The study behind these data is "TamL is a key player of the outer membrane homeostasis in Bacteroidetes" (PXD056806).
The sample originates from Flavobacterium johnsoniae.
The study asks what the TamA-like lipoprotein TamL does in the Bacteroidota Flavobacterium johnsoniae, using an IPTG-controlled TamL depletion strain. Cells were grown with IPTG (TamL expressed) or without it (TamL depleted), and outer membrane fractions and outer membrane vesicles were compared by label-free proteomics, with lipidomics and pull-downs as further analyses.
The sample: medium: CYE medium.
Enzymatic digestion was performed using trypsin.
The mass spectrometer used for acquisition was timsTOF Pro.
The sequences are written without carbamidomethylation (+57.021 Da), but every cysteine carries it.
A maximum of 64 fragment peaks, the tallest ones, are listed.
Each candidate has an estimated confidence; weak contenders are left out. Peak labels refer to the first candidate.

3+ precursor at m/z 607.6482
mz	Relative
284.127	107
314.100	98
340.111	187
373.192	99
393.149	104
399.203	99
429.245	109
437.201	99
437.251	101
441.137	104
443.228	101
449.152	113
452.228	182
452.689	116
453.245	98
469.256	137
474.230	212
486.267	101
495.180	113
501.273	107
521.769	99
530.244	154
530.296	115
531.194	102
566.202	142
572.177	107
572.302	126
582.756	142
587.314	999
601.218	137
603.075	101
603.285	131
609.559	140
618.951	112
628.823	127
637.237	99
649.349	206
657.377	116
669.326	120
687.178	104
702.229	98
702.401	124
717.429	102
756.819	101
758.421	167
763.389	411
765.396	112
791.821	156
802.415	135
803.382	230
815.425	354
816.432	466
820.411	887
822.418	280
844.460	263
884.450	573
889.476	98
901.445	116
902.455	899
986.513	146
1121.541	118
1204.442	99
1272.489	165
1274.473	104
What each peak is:
649.349	y7
763.389	y8 +N
820.411	y9 +G
1121.541	y12 +DSV
474.230	b4
587.314	b5 +I
815.425	b7 +LD
902.455	b8 +S
429.245	y5-H2O
530.296	y6-H2O
373.192	y8-H2O++
803.382	y9-NH3
884.450	b8-H2O
486.267	internal RTDI
Proposed sequence: TRTDILDSVGNTTAATGK
Confidence: 0.90
Modifications: none
Cleavages seen: 8 of 17
Protein: Putative K(+)-stimulated pyrophosphate-energized sodium pump (hppA, A0A1J7BW32)
Protein positions: 482-499
Measured neutral mass: 1819.923 Da